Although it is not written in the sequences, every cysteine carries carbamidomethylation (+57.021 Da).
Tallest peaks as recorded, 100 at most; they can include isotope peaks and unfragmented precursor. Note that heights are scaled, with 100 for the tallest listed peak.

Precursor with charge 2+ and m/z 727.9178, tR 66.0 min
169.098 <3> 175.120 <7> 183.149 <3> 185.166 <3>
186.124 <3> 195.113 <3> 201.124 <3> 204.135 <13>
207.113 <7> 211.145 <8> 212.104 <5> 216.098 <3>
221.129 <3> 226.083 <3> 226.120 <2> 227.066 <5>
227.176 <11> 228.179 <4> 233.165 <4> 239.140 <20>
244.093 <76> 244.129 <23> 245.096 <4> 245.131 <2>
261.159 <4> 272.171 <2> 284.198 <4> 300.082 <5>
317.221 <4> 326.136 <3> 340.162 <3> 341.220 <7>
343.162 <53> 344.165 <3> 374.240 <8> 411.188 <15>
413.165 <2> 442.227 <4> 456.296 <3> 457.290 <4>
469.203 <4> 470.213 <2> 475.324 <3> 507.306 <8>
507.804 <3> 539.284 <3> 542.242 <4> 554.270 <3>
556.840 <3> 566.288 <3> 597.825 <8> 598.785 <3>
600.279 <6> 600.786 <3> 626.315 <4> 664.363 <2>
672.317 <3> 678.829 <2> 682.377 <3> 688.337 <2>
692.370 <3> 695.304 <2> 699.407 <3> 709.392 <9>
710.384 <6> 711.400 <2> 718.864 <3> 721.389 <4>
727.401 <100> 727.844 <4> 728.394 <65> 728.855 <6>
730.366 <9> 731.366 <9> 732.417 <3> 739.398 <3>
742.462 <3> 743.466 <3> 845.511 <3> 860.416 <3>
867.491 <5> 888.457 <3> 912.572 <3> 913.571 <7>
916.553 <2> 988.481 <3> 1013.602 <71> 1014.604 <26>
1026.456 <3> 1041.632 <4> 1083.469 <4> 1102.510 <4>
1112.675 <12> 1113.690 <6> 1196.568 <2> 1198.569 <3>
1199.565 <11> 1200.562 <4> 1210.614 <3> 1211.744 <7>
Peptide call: DQVVPALQESLKK (confidence 99%)
Modifications: none | Chemical formula: C64H111N17O21 | Calculated monoisotopic mass: 1453.8140 Da | Precursor mass error: +4.8 ppm | Bond coverage: 7 of 12 | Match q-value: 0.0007 | Precursor neutral mass: 1453.821 Da | Residues the ladder does not order: D1-Q2, Q8-E9, S10-K13
Peaks accounted for: y4 at 475.324, y6 at 732.417, y7 at 845.511, y8 at 916.553, y9 at 1013.602, y9^2 at 507.306, y10 at 1112.675, y10^2 at 556.840, y11 at 1211.744, b2 at 244.093, b3 at 343.162, b4 at 442.227, b5 at 539.284, b2-H2O at 226.083, b2-NH3 at 227.066, b3-NH3 at 326.136, a2 at 216.098, PA internal at 169.098, SL internal at 201.124, PALQES internal at 626.315, b2 iso1 at 245.096, b3 iso1 at 344.165, y9^2 iso1 at 507.804, y9 iso1 at 1014.604

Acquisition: Sample source (organism): Bombyx mori. Sample details: material: whole animal; time: pupa, day 3 post-pupation; stage: pupa. Protease: trypsin. Instrument: Orbitrap Exploris 480; fragmentation: HCD.